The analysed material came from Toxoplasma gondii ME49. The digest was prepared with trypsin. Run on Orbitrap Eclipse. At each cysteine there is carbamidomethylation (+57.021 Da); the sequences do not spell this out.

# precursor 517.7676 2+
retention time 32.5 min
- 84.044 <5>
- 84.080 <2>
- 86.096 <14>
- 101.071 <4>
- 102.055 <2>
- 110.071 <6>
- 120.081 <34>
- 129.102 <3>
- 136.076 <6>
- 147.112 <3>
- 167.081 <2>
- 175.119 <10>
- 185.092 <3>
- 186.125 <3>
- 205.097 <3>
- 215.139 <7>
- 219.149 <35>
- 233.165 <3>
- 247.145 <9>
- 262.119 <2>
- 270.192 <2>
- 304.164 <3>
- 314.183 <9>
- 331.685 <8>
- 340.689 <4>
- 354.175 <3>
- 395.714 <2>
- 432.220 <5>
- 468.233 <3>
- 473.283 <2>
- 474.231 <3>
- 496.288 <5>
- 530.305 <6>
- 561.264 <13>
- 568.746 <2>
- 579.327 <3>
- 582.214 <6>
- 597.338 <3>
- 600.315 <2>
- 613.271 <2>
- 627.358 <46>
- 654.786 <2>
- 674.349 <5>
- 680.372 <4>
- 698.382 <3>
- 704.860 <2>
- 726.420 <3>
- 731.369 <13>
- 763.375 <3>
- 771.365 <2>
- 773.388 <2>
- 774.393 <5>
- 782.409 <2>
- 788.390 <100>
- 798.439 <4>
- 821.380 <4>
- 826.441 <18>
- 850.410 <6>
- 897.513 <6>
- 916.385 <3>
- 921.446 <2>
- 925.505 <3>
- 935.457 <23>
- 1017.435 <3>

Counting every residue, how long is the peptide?
A total of 9 residues.

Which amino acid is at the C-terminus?
Arginine, written R.

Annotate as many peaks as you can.
84.044 -> imm(E-18), 86.096 -> imm(L/I), 101.071 -> imm(Q), 102.055 -> imm(E), 120.081 -> imm(F), 175.119 -> y1, 205.097 -> int. FG, 219.149 -> a2, 247.145 -> b2, 262.119 -> int. FGG, 304.164 -> b3, 432.220 -> y3, 468.233 -> y8(2+), 561.264 -> y4, 674.349 -> y5, 731.369 -> b7, 771.365 -> y7-17, 788.390 -> y7, 935.457 -> y8

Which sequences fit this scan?
VFGGIEQER
Confidence in the match: firm
Alternative assignments: none in contention
Likely interfering peptide: RLPETTQVPGQAVR [z=3] - 270.192 -> b2, 473.283 -> y4, 496.288 -> b4, 530.305 -> y5, 597.338 -> b5, 627.358 -> y6, 698.382 -> b6, 826.441 -> b7, 925.505 -> b8